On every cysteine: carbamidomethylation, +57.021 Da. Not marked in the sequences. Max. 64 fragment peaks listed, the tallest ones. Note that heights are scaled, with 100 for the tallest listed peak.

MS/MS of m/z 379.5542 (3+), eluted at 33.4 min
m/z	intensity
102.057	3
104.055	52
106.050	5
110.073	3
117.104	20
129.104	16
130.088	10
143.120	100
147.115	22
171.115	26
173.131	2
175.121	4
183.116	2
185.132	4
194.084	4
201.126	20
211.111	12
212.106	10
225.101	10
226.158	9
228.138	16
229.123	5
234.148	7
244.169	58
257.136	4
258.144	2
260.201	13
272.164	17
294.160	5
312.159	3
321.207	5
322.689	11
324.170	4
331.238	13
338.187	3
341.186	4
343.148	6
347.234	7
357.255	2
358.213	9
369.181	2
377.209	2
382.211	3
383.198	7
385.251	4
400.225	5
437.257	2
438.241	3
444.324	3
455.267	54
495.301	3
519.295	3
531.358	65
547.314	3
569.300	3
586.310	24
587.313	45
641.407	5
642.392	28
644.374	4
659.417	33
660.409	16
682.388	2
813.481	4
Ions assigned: {"y1 +K": 147.115, "y3 +TE": 377.209, "y5 +E(-18.01)V": 587.313, "y5²⁺": 294.160, "y7 +LI": 813.481, "y9²⁺ +SH": 519.295, "b3 +VSH": 324.170, "b4 +L": 437.257, "y1-H2O": 129.104, "y1-NH3": 130.088, "y5-H2O": 569.300, "y6-H2O": 682.388, "E immonium": 102.057, "H immonium": 110.073}
Possible identities:
- VSHLIE(-18.01)VTEK (very low, 15%)
- VSHLIEVT(-18.01)EK (very low, 15%)
- VSHLIEVTE(-18.01)K (very low, 5%)
Localization is not certain.

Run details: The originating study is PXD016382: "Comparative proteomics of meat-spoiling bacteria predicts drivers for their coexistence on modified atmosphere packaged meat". Recorded for this sample: material: bacterial cells; medium: meat simulation medium; time: exponential growth phase. The proteins had been digested by trypsin. Fragmentation: HCD; instrument: Q Exactive HF-X.